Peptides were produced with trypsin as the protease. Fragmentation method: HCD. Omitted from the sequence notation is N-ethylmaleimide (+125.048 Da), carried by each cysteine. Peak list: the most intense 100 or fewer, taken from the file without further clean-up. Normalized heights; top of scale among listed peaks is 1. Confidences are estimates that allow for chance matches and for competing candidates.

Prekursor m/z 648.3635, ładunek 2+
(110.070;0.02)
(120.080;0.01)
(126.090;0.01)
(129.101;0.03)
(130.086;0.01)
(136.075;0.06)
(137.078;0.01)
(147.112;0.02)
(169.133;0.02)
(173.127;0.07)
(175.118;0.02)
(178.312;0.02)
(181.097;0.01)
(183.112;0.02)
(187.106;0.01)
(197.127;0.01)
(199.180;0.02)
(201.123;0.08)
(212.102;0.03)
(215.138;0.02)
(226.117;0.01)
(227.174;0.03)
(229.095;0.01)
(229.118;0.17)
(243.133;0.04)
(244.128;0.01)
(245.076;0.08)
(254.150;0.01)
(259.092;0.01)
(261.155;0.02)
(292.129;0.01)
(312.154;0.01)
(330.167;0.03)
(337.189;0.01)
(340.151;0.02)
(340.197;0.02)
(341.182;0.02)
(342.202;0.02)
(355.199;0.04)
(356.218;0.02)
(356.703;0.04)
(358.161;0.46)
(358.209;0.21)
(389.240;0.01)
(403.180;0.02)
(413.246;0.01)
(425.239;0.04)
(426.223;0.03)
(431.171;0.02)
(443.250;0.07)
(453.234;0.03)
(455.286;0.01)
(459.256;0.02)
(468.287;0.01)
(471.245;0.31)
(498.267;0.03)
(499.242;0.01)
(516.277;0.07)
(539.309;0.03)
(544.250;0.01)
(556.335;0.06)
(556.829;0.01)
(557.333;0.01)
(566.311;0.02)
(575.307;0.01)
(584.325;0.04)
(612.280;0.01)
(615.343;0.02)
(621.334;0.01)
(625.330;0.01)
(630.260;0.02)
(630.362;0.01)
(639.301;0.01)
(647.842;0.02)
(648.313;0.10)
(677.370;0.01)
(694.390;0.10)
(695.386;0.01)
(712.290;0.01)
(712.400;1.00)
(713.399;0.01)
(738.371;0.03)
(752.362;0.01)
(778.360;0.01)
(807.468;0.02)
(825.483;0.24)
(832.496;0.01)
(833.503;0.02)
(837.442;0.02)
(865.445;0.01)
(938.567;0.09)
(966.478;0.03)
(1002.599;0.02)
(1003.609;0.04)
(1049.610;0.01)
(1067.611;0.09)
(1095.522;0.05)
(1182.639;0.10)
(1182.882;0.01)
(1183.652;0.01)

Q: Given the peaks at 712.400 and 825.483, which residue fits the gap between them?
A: A difference of 113.083 is observed; it matches leucine or isoleucine (L/I), residue mass 113.084.

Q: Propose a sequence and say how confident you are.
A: {"IDELLPVGTPNK": "99%"}

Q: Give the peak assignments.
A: y1 147.112, y2 261.155, y3 358.209, y4 459.256, y5 516.277, y6 615.343, y7 712.400, y7^2 356.703, y8 825.483, y8^2 413.246, y9 938.567, y10 1067.611, y11 1182.639, b2 229.118, b3 358.161, b4 471.245, b5 584.325, y1-18 129.101, y1-17 130.086, y2-17 244.128, y3-18 340.197, y3-17 341.182, y5-18 498.267, y7-18 694.390, y8-18 807.468, b3-18 340.151, b4-18 453.234, a2 201.123, a3 330.167, a4 443.250, a5 556.335, int. PV-28 169.133, int. PV 197.127, int. LL-28 199.180, int. PN 212.102, int. EL-28 215.138, int. LL 227.174, int. EL 243.133, int. DE 245.076, int. PVG 254.150, int. PVGT 355.199, int. ELL 356.218, a5 M+1 557.333, y7 M+1 713.399, y11 M+1 1183.652

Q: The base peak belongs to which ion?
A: m/z 712.400 is identified as y7, representing the last 7 residues (PVGTPNK), charge 1+.

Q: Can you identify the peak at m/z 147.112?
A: m/z 147.112 is labelled y1, which refers to the last residue (K), charge 1+.

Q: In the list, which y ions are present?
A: y1, y2, y3, y4, y5, y6, y7, y8, y9, y10 and y11.

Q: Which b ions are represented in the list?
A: b2, b3, b4 and b5.